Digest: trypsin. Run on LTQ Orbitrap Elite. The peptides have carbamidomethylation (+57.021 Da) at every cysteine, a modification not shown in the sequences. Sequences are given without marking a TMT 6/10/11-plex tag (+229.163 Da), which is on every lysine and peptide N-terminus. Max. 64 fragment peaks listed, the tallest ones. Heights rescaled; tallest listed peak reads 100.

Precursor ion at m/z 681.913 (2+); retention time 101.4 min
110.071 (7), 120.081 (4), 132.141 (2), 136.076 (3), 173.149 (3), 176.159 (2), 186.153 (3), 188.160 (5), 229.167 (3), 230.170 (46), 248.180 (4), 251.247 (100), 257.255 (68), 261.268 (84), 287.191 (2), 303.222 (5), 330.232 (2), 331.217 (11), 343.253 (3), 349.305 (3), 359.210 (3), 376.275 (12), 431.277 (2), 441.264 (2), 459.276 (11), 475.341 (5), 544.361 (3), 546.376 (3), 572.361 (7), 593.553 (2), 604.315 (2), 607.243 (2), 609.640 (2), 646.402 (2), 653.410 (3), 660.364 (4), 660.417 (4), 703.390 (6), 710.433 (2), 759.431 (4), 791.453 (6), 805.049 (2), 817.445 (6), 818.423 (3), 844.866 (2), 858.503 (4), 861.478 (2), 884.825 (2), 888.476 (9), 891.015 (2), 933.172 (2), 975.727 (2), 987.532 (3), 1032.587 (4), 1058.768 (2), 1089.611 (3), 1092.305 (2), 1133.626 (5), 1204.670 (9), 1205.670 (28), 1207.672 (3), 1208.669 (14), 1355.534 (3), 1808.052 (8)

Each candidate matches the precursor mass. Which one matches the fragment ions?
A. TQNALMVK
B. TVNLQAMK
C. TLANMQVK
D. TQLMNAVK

Best fit: D

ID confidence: very high, 99%
Peak annotations: 230.170: cleaved tag, 376.275: y1, 459.276: b2, 331.217: b1, 888.476: b6, 572.361: b3, 817.445: b5, 703.390: b4, 791.453: y5, 303.222: a1, 475.341: y2, 1032.587: y7, 660.417: y4, 987.532: b7, 544.361: a3, 546.376: y3, 431.277: a2, 441.264: b2-H2O